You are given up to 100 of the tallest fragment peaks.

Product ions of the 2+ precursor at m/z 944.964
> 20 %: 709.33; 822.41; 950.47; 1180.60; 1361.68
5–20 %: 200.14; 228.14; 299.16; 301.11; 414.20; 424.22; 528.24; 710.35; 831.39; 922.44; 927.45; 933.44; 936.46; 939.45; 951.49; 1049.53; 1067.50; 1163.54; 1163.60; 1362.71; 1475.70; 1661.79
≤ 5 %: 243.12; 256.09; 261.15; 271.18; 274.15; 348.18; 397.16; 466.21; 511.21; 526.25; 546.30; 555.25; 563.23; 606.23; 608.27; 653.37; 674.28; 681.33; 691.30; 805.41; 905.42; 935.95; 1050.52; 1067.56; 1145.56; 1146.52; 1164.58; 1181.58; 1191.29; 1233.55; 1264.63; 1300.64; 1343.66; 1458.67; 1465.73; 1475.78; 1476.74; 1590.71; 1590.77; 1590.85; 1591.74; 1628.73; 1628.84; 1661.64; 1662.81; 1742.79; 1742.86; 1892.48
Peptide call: NIADNPTNVQLPGMYNK - secure, 99%
Modifications: none
Measured neutral mass: 1887.913 Da
Fragment assignments:
200.14 a2
228.14 b2
261.15 y2
271.18 a3
301.11 ADN internal
397.16 b4-NH3
414.20 b4
424.22 y3
511.21 b5-NH3
528.24 b5
555.25 y4
563.23 PGMYN internal
608.27 b6-NH3
681.33 y12 2+
709.33 y6
805.41 y7-NH3
822.41 y7
831.39 y15 2+
922.44 b9-NH3
933.44 y8-NH3
935.95 parent-H2O 2+
936.46 parent-NH3 2+
939.45 b9
950.47 y8
1049.53 y9
1067.50 b10
1163.60 y10
1180.60 b11
1264.63 y11
1343.66 y12-H2O
1361.68 y12
1458.67 y13-NH3
1465.73 b14
1475.70 y13
1590.77 y14
1661.79 y15
1742.79 b16

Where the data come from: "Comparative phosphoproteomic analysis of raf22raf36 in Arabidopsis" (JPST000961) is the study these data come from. The sample was sourced from Arabidopsis thaliana. The proteins were cleaved with trypsin. Data were collected on TripleTOF 5600.